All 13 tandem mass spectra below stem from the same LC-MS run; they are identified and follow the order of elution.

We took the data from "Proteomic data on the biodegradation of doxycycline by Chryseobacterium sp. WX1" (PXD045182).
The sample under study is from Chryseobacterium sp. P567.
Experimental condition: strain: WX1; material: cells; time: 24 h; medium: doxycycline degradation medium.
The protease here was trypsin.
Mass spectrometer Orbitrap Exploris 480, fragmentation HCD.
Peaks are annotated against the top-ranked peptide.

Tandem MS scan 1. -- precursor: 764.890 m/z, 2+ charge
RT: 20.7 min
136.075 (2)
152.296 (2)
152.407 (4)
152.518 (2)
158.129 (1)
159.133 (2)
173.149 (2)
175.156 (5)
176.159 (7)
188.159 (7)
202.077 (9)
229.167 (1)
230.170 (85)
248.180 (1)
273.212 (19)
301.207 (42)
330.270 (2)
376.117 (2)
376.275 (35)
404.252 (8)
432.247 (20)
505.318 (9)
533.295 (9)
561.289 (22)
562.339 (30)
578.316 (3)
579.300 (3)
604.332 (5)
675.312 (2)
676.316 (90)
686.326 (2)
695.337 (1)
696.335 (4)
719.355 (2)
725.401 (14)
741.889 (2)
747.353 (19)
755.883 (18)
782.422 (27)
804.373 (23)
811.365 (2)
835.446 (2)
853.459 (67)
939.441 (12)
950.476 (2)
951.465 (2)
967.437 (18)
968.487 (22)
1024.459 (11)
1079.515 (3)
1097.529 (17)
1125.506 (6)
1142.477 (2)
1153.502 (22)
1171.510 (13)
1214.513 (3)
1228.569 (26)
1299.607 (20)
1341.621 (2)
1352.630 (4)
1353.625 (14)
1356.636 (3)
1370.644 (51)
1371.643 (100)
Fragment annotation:
imm. Y 136.075
intact tag 230.170
a1 273.212
b1 301.207
int. MED 376.117
y1 376.275
a2 404.252
b2 432.247
y2 505.318
a3 533.295
b3 561.289
y3 562.339
b4 676.316
a5 719.355
y4 725.401
b5 747.353
precursor-H2O²⁺ 755.883
y5 782.422
b6 804.373
y6-H2O 835.446
y6 853.459
a7 939.441
y7-H2O 950.476
y7-NH3 951.465
b7 967.437
y7 968.487
b8 1024.459
y8-H2O 1079.515
y8 1097.529
a9 1125.506
b9 1153.502
y9 1228.569
Putative IDs:
* (tmt)-AMEDAGYGEK(tmt), very high
Mods: a TMT 6/10/11-plex tag on the N-terminus and a TMT 6/10/11-plex tag on K10
Share of listed intensity explained: 71%

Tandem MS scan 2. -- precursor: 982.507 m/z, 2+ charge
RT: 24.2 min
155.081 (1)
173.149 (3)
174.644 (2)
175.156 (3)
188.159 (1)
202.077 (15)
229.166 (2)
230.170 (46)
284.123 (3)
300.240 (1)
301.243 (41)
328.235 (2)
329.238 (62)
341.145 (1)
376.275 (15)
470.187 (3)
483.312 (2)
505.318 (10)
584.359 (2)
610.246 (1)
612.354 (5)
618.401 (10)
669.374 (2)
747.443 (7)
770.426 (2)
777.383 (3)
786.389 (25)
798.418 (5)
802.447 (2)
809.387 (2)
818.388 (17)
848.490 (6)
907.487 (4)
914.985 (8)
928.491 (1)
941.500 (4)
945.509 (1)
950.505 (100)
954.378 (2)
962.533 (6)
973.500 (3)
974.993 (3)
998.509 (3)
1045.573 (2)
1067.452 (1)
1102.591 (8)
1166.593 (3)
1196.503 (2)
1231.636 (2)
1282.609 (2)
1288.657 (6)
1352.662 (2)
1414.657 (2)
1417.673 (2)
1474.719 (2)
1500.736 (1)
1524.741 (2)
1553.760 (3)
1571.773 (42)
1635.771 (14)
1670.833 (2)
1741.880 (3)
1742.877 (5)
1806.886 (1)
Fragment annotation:
intact tag 230.170
int. PGE 284.123
a1 301.243
b1 329.238
int. PGEG 341.145
y1 376.275
int. PGEGE 470.187
b3 483.312
y2 505.318
a4 584.359
b4 612.354
y3 618.401
b5 669.374
y4 747.443
a6 770.426
y13-CH4SO²⁺ 786.389
b6 798.418
y13-H2O²⁺ 809.387
y13²⁺ 818.388
y5 848.490
y6-NH3 945.509
precursor-CH4SO²⁺ 950.505
y6 962.533
precursor-H2O²⁺ 973.500
y7-CH4SO 1045.573
y8-CH4SO 1102.591
y8 1166.593
y9-CH4SO 1231.636
b11-CH4SO 1282.609
y10-CH4SO 1288.657
y10 1352.662
y12-CH4SO 1474.719
b13-CH4SO 1524.741
y13-CH4SO 1571.773
y13 1635.771
Putative IDs:
* (tmt)-VPGEGEGM(ox)NTELEK(tmt), very high
Mods: a TMT 6/10/11-plex tag on the N-terminus, oxidation on M8 and a TMT 6/10/11-plex tag on K14
Share of listed intensity explained: 84%

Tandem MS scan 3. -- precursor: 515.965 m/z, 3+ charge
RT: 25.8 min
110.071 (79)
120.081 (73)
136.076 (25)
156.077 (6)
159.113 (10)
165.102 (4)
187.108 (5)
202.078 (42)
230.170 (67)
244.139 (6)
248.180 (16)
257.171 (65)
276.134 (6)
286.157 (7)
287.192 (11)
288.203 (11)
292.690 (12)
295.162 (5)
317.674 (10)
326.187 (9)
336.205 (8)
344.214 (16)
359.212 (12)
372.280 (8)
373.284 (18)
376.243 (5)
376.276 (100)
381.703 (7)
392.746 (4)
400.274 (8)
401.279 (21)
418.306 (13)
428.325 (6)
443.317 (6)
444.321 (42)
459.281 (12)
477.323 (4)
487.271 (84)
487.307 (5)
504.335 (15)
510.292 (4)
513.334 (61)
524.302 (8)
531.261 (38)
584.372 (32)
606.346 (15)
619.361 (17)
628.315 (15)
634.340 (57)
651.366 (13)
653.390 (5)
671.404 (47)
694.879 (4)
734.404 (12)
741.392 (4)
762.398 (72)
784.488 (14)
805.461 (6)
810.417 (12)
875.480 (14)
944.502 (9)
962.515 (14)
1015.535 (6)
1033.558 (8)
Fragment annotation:
imm. H 110.071
imm. F 120.081
intact tag 230.170
y2²⁺ 257.171
int. QF 276.134
y3²⁺ 292.690
y4²⁺ 336.205
b1 359.212
y1 376.276
y5²⁺ 392.746
a2 459.281
b2 487.271
precursor-NH3³⁺ 510.292
y2 513.334
y3 584.372
a3 606.346
b3 634.340
y4-H2O 653.390
y4 671.404
a4 734.404
b4 762.398
y5 784.488
b5 875.480
b6-H2O 944.502
b6 962.515
b7-H2O 1015.535
b7 1033.558
Putative IDs:
* (tmt)-EQFQLSAHK(tmt), very high
Mods: a TMT 6/10/11-plex tag on the N-terminus and a TMT 6/10/11-plex tag on K9
Share of listed intensity explained: 66%

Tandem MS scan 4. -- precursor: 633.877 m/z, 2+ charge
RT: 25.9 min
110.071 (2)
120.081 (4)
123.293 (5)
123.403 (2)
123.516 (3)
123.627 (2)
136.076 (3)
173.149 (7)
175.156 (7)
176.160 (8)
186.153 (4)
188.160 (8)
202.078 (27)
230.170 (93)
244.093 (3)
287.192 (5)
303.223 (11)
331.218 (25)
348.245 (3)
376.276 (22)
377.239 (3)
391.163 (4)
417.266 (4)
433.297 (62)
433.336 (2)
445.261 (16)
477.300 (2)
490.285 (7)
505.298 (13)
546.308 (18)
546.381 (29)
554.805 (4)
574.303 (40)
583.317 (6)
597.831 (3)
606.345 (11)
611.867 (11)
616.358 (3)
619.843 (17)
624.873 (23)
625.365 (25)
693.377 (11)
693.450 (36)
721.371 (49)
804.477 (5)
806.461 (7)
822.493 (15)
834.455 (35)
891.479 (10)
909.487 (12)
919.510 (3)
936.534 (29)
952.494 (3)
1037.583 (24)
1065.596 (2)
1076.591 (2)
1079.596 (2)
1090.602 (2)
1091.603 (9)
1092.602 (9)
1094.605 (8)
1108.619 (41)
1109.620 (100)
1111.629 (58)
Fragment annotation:
imm. F 120.081
intact tag 230.170
int. NE 244.093
a1 303.223
b1 331.218
y1 376.276
int. NEF 391.163
a2 417.266
y2 433.297
b2 445.261
a3 546.308
y3 546.381
b3 574.303
precursor-H2O²⁺ 624.873
precursor-NH3²⁺ 625.365
a4 693.377
y4 693.450
b4 721.371
y5-H2O 804.477
a5 806.461
y5 822.493
b5 834.455
b6 891.479
y6-NH3 919.510
y6 936.534
Putative IDs:
* (tmt)-TNEFIGK(tmt), very high
Mods: a TMT 6/10/11-plex tag on the N-terminus and a TMT 6/10/11-plex tag on K7
Share of listed intensity explained: 57%

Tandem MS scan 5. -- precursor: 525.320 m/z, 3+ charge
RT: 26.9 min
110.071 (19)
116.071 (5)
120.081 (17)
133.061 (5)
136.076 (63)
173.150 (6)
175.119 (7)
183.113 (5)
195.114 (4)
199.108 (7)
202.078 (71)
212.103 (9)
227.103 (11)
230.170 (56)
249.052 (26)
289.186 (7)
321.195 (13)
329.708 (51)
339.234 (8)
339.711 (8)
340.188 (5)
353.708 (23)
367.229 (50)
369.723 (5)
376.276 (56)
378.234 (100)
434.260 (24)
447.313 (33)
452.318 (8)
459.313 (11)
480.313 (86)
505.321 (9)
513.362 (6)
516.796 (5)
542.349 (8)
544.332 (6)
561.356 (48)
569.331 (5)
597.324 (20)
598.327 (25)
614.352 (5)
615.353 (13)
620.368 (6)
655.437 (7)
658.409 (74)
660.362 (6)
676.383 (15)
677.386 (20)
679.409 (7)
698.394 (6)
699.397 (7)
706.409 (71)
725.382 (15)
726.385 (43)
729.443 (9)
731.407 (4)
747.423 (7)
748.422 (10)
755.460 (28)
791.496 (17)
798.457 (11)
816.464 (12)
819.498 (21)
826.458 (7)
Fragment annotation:
imm. H 110.071
int. PP 195.114
int. PE-CO 199.108
int. PN 212.103
int. PE 227.103
intact tag 230.170
b3²⁺ 289.186
y4-NH3²⁺ 321.195
y4²⁺ 329.708
a1 339.234
int. LPE 340.188
b4²⁺ 353.708
b1 367.229
y5-NH3²⁺ 369.723
y1 376.276
y5²⁺ 378.234
y2 447.313
a2 452.318
b2 480.313
y3-NH3 544.332
y3 561.356
y4 658.409
b4 706.409
y5 755.460
a5 791.496
b5 819.498
Putative IDs:
* (tmt)-HLPEIPPNAK(tmt), very high
Mods: a TMT 6/10/11-plex tag on the N-terminus and a TMT 6/10/11-plex tag on K10
Share of listed intensity explained: 60%

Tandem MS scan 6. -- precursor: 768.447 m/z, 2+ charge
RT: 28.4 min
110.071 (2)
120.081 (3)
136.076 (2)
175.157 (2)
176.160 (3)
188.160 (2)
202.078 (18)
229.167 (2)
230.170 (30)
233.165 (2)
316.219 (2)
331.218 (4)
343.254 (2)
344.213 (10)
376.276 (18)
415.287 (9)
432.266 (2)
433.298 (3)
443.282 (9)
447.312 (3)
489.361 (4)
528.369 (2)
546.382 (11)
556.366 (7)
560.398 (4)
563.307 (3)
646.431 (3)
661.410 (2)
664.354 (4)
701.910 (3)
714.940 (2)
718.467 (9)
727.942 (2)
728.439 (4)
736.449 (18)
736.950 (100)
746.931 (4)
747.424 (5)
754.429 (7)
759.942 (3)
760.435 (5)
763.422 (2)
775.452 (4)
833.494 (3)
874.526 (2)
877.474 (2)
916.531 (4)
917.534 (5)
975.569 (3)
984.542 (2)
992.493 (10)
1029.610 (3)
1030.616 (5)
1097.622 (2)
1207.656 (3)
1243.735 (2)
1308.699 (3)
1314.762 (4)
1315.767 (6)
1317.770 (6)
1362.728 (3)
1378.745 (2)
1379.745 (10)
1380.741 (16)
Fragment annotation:
intact tag 230.170
a1 316.219
b1 344.213
y1 376.276
a2 415.287
b2 443.282
y2 489.361
a3 528.369
b3 556.366
y3 560.398
y5 718.467
precursor-CH4SO²⁺ 736.449
b5-CH4SO 754.429
y6 833.494
y7-CH4SO 916.531
y8-CH4SO 1029.610
Putative IDs:
* (tmt)-NVLM(ox)DGTAIK(tmt), very high
Mods: a TMT 6/10/11-plex tag on the N-terminus, oxidation on M4 and a TMT 6/10/11-plex tag on K10
Share of listed intensity explained: 32%
Further peaks fit a co-eluting peptide: (tmt)-TTMTVNDLGK(tmt) (2+), giving b2 432.266, y2 433.298, y3 546.382, b3 563.307, y4 661.410, b4 664.354, b5 763.422, y5 775.452, y6 874.526, y7 975.569, b7 992.493, y9 1207.656

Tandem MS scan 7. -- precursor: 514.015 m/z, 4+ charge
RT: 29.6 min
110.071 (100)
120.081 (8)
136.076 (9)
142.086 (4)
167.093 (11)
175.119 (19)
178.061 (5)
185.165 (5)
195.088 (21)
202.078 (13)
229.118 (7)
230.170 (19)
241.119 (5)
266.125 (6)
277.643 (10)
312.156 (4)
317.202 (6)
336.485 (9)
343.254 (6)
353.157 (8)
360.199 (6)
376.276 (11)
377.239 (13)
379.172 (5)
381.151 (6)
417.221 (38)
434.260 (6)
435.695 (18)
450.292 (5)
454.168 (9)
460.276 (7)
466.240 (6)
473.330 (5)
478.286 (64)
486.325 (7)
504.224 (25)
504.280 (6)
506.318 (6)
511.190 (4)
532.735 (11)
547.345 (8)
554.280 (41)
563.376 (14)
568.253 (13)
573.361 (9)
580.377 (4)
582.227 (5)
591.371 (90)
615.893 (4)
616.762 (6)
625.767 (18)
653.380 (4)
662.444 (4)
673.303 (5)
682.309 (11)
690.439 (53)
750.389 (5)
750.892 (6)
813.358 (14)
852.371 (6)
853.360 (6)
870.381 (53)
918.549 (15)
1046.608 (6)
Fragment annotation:
imm. H 110.071
imm. F 120.081
int. GH-CO 167.093
y1 175.119
int. GH 195.088
int. LD 229.118
intact tag 230.170
int. AGH 266.125
y5²⁺ 277.643
y10³⁺ 336.485
y3 360.199
b1 377.239
y12³⁺ 379.172
int. DAGH 381.151
y4 417.221
y9²⁺ 435.695
a2 450.292
b2-H2O 460.276
b2 478.286
y10²⁺ 504.224
y11²⁺ 532.735
y5 554.280
a3 563.376
y12²⁺ 568.253
b3-H2O 573.361
b3 591.371
y13-H2O²⁺ 616.762
y13²⁺ 625.767
a4 662.444
y14-H2O²⁺ 673.303
y14²⁺ 682.309
b4 690.439
b13²⁺ 750.389
b13²⁺+i 750.892
y8 813.358
y9-H2O 852.371
y9-NH3 853.360
y9 870.381
b6 918.549
b8 1046.608
Putative IDs:
* (tmt)-FTIVLDAGHGGSDHGANR, very high
Mods: a TMT 6/10/11-plex tag on the N-terminus
Share of listed intensity explained: 84%

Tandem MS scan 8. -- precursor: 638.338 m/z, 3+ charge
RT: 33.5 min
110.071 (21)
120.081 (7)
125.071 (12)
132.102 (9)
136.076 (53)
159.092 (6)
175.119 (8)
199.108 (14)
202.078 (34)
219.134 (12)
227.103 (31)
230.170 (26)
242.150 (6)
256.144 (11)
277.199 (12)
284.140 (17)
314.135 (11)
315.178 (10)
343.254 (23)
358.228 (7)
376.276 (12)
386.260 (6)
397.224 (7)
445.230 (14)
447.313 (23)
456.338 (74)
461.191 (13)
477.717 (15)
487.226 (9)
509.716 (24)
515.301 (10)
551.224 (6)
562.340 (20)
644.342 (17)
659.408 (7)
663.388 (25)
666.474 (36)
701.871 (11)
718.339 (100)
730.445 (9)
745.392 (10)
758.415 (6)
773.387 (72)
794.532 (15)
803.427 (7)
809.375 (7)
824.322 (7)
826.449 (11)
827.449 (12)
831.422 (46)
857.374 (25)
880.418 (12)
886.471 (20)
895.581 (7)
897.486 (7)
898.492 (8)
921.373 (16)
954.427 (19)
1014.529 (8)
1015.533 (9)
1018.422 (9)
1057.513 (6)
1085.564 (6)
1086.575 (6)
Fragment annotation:
y1 175.119
intact tag 230.170
y3-CH4SO 315.178
b1 343.254
b2 456.338
y9²⁺ 461.191
y10-CH4SO²⁺ 477.717
y5-CH4SO 487.226
y10²⁺ 509.716
y5 551.224
b4 666.474
b5 794.532
y8 824.322
y9-CH4SO 857.374
b6 895.581
y9 921.373
y10-CH4SO 954.427
y10 1018.422
Putative IDs:
* (tmt)-LIPIQTPPSADGDM(ox)GR, very high
Mods: a TMT 6/10/11-plex tag on the N-terminus and oxidation on M14
Share of listed intensity explained: 31%

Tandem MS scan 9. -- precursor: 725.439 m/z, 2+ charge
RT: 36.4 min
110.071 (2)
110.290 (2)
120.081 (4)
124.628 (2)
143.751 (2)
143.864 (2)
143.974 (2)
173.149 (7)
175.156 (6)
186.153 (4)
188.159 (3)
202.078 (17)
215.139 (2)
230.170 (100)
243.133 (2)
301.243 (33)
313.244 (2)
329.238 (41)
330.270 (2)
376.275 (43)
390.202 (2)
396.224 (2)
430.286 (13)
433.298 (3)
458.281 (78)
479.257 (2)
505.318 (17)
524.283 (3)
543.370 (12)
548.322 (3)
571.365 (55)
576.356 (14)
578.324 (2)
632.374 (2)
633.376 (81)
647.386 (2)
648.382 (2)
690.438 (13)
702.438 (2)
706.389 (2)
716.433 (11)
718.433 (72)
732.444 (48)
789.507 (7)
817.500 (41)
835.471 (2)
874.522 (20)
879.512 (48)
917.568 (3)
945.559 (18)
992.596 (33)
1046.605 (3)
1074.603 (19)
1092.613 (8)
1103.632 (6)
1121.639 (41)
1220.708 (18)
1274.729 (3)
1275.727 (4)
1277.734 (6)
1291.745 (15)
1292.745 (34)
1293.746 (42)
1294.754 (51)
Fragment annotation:
imm. F 120.081
int. EL-CO 215.139
intact tag 230.170
int. EL 243.133
a1 301.243
b1 329.238
y1 376.275
int. ELF 390.202
a2 430.286
b2 458.281
y2 505.318
a3 543.370
b3 571.365
y3 576.356
y4 633.376
a4 690.438
precursor-H2O²⁺ 716.433
b4 718.433
y5 732.444
a5 789.507
b5 817.500
b6 874.522
y6 879.512
a7 917.568
b7 945.559
y7 992.596
a8 1046.605
b8 1074.603
y8-H2O 1103.632
y8 1121.639
Putative IDs:
* (tmt)-VELFVGAEK(tmt), very high
Mods: a TMT 6/10/11-plex tag on the N-terminus and a TMT 6/10/11-plex tag on K9
Share of listed intensity explained: 77%

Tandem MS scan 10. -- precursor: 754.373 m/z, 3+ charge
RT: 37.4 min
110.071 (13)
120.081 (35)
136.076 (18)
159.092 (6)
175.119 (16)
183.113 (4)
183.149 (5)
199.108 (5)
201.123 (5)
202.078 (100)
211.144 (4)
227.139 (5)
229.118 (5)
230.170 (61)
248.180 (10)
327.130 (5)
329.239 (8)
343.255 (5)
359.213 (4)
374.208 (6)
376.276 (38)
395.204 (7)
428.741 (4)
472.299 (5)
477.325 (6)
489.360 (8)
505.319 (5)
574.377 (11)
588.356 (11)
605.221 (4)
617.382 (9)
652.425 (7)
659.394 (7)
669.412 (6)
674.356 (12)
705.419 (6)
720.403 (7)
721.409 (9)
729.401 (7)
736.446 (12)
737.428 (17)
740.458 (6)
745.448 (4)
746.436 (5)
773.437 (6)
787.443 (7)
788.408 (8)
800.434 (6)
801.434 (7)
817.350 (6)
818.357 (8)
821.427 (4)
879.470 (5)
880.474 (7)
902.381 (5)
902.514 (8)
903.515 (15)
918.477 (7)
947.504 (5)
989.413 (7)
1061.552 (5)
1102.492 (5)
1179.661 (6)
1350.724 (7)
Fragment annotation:
imm. F 120.081
imm. Y 136.076
y1 175.119
intact tag 230.170
y3 395.204
b4 588.356
b5 659.394
b6 773.437
y8 902.381
y9 989.413
y10 1102.492
Putative IDs:
* (tmt)-SVTAANTDAVLSGFGMDGYR, high
Mods: a TMT 6/10/11-plex tag on the N-terminus
Share of listed intensity explained: 27%

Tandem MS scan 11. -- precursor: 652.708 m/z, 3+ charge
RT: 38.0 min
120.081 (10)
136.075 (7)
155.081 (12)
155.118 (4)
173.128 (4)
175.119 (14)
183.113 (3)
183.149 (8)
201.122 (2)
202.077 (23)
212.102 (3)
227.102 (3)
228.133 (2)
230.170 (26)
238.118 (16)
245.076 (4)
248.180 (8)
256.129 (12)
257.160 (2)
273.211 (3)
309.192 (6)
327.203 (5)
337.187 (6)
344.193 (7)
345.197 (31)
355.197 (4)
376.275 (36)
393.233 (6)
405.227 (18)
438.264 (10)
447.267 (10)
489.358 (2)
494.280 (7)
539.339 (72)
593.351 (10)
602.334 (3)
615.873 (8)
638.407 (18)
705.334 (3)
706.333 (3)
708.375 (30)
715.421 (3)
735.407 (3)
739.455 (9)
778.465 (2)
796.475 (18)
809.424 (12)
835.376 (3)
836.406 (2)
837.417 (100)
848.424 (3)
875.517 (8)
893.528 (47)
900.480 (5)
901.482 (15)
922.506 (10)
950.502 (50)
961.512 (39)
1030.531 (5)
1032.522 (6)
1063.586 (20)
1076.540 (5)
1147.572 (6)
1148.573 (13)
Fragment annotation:
imm. Y 136.075
int. PG 155.081
int. TV-CO 173.128
int. TV-H2O 183.113
int. TV 201.122
intact tag 230.170
int. PGT-H2O 238.118
int. DE 245.076
int. PGT 256.129
int. PGTV 355.197
y1 376.275
b1 393.233
y6-H2O²⁺ 438.264
y6²⁺ 447.267
b2 494.280
y2 539.339
b3 593.351
y9-H2O²⁺ 615.873
y3 638.407
b4 708.375
y4 739.455
y5-H2O 778.465
y5 796.475
a5 809.424
b5 837.417
y6-H2O 875.517
y6 893.528
a6 922.506
b6 950.502
b7 1063.586
Putative IDs:
* (tmt)-YTVDEILPGTVYK(tmt), very high
Mods: a TMT 6/10/11-plex tag on the N-terminus and a TMT 6/10/11-plex tag on K13
Share of listed intensity explained: 68%

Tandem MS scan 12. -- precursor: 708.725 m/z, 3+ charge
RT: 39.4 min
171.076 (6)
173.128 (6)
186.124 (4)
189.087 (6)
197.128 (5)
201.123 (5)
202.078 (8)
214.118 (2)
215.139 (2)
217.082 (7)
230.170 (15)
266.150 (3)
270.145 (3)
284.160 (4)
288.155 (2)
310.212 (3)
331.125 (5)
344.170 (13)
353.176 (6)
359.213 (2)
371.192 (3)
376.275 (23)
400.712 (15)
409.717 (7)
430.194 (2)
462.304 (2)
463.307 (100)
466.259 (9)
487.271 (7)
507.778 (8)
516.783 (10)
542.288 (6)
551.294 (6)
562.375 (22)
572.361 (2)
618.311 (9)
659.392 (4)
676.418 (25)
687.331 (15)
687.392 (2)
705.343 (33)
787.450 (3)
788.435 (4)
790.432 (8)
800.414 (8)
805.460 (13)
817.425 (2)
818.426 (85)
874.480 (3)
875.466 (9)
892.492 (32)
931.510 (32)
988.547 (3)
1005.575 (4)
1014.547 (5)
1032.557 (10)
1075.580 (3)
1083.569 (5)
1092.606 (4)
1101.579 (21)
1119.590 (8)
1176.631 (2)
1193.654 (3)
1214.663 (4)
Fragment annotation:
int. TS-H2O 171.076
int. SL-CO 173.128
int. NV-CO 186.124
int. TS 189.087
int. IT-H2O 197.128
int. SL 201.123
int. NV 214.118
int. IT 215.139
int. SE 217.082
intact tag 230.170
int. SIS-H2O 270.145
int. SIS 288.155
int. SEN 331.125
b1 359.213
y1 376.275
int. SENV 430.194
y2 463.307
b2 487.271
y3 562.375
b3 618.311
y4-NH3 659.392
y4 676.418
b4-H2O 687.331
b4 705.343
y5-H2O 787.450
y5-NH3 788.435
a5 790.432
b5-H2O 800.414
y5 805.460
b5 818.426
y6-H2O 874.480
y6-NH3 875.466
y6 892.492
b6 931.510
y7-NH3 988.547
y7 1005.575
b7-H2O 1014.547
b7 1032.557
y8-NH3 1075.580
y8 1092.606
b8-H2O 1101.579
b8 1119.590
y9-NH3 1176.631
y9 1193.654
b9-H2O 1214.663
Putative IDs:
* (tmt)-EQMSLITSISENVSK(tmt), very high
Mods: a TMT 6/10/11-plex tag on the N-terminus and a TMT 6/10/11-plex tag on K15
Share of listed intensity explained: 84%

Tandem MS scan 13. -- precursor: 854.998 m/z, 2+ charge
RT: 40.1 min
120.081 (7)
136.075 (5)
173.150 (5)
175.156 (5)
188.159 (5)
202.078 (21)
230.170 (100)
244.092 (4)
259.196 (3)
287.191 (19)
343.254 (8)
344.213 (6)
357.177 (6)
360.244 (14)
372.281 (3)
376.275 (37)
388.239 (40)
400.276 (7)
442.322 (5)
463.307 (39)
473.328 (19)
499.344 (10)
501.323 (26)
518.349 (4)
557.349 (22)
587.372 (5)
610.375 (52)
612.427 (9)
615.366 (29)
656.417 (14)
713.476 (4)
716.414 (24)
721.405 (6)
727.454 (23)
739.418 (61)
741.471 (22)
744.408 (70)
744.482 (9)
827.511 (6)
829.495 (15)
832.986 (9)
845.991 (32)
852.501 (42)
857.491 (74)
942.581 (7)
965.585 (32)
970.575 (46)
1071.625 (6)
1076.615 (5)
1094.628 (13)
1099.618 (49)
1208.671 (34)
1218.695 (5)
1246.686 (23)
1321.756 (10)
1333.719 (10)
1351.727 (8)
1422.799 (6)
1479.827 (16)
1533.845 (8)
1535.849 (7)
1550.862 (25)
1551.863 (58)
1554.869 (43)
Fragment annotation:
imm. F 120.081
intact tag 230.170
int. NE 244.092
a1 259.196
b1 287.191
int. INE 357.177
a2 360.244
y1 376.275
b2 388.239
y2 463.307
a3 473.328
b3 501.323
a4 587.372
y3 610.375
b4 615.366
a5 716.414
y4-H2O 721.405
y4 739.418
b5 744.408
a6 829.495
precursor-H2O²⁺ 845.991
y5 852.501
b6 857.491
a7 942.581
y6 965.585
b7 970.575
a8 1071.625
y7-H2O 1076.615
y7 1094.628
b8 1099.618
y8 1208.671
a9 1218.695
b9 1246.686
y9 1321.756
b10 1333.719
y10 1422.799
Putative IDs:
* (tmt)-GTINELIEFSK(tmt), very high
Mods: a TMT 6/10/11-plex tag on the N-terminus and a TMT 6/10/11-plex tag on K11
Share of listed intensity explained: 72%